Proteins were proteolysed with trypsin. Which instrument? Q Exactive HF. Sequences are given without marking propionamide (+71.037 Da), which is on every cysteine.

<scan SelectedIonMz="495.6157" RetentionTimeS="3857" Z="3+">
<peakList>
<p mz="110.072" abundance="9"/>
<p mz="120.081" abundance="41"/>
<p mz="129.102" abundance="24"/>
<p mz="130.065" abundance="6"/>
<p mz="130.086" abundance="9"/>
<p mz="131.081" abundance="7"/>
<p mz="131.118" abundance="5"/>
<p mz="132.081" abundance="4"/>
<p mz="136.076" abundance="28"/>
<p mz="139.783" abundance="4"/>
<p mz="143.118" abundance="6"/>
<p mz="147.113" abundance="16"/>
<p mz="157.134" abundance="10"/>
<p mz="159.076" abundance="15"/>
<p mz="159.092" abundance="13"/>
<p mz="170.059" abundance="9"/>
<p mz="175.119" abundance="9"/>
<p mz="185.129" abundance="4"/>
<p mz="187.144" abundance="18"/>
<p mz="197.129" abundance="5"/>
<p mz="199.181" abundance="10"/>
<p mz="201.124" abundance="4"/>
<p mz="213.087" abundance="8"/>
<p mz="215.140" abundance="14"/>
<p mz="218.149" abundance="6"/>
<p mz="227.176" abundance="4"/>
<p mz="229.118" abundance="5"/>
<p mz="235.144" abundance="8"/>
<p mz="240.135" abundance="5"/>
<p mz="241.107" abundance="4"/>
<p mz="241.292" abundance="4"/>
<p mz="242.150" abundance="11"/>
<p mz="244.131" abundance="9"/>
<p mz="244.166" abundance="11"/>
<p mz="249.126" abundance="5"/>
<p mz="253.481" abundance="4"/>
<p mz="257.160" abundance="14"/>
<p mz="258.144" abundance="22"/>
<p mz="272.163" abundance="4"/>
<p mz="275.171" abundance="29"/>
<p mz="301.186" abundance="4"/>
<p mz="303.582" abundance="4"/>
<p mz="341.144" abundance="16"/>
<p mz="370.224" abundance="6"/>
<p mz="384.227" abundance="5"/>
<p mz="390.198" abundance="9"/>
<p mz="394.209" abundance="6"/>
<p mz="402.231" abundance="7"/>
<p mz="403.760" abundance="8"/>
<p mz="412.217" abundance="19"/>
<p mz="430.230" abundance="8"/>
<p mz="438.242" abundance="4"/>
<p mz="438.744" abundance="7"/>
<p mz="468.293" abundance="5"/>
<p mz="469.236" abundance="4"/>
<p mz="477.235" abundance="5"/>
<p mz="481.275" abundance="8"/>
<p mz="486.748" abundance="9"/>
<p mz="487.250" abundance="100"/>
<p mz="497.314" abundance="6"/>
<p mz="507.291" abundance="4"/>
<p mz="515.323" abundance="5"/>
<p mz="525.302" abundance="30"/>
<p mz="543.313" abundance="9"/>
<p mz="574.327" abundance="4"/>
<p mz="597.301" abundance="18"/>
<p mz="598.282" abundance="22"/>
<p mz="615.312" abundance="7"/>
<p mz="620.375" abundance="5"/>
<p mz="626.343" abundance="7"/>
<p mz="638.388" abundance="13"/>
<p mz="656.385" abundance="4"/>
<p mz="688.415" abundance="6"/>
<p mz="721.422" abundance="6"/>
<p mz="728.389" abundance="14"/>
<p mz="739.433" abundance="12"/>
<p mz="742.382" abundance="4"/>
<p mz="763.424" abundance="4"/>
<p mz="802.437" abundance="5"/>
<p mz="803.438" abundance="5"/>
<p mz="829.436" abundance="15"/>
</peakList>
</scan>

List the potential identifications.
TGTGLLLTLQPDQK (near certain, 99%)

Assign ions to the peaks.
129.102 y1-H2O, 130.086 y1-NH3, 131.081 a2, 147.113 y1, 159.076 b2, 187.144 LT-CO internal, 197.129 LT-H2O internal, 199.181 LL-CO internal, 213.087 PD internal, 215.140 LT internal, 227.176 LL internal, 242.150 LQ internal, 244.131 y4++, 257.160 y2-H2O, 258.144 y2-NH3, 275.171 y2, 341.144 QPD internal, 390.198 y3, 402.231 a5, 412.217 b5-H2O, 430.230 b5, 469.236 y4-H2O, 487.250 y4, 525.302 b6-H2O, 543.313 b6, 597.301 y5-H2O, 598.282 y5-NH3, 615.312 y5, 638.388 b7-H2O, 728.389 y6, 739.433 b8-H2O, 829.436 y7

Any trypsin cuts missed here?
No site was missed.